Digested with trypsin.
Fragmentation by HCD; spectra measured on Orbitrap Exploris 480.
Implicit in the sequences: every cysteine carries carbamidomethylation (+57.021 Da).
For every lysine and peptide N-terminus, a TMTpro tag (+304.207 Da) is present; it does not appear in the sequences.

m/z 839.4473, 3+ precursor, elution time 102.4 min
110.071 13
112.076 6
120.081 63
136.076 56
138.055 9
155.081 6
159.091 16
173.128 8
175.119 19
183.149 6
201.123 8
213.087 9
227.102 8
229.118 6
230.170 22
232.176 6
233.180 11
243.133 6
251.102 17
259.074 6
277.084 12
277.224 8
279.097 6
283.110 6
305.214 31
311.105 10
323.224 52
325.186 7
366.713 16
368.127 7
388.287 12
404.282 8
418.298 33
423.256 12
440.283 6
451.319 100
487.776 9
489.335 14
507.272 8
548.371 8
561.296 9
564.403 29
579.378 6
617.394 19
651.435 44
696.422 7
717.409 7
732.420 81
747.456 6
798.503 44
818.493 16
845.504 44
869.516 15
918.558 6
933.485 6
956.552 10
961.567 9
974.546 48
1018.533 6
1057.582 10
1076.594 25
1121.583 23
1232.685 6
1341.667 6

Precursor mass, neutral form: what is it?
Evaluating 3 × (m/z − 1.00728) gives 2515.320 Da.

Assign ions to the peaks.
y1 +K at 451.319, y2 +I at 564.403, y3 +S at 651.435, y4 +F at 798.503, y5 +Y at 961.567, y6 +N[Deamidated] at 1076.594, y8 +GV at 1232.685, b1 +I at 418.298, b2 +A at 489.335, b3 +Q at 617.394, b4 +D at 732.420, b5 +L at 845.504, b6 +E at 974.546, b7 +M[Oxidation] at 1121.583, b9 +YG at 1341.667, b7-CH4SO at 1057.582, internal-SI-CO at 173.128, internal-SI at 201.123, internal-DL at 229.118, internal-LE at 243.133, internal-N[Deamidated]Y-CO at 251.102, internal-EM[Oxidation]-H2O at 259.074, internal-EM[Oxidation] at 277.084, internal-N[Deamidated]Y at 279.097, internal-M[Oxidation]Y-CO at 283.110, internal-M[Oxidation]Y at 311.105, internal-M[Oxidation]YG at 368.127, imm(F) at 120.081, imm(Y) at 136.076, intact tag at 305.214

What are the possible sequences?
IAQDLEM[Oxidation]YGVN[Deamidated]YFSIK
Chance of being right: 0.98

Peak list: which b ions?
b1, b2, b3, b4, b5, b6, b7 and b9.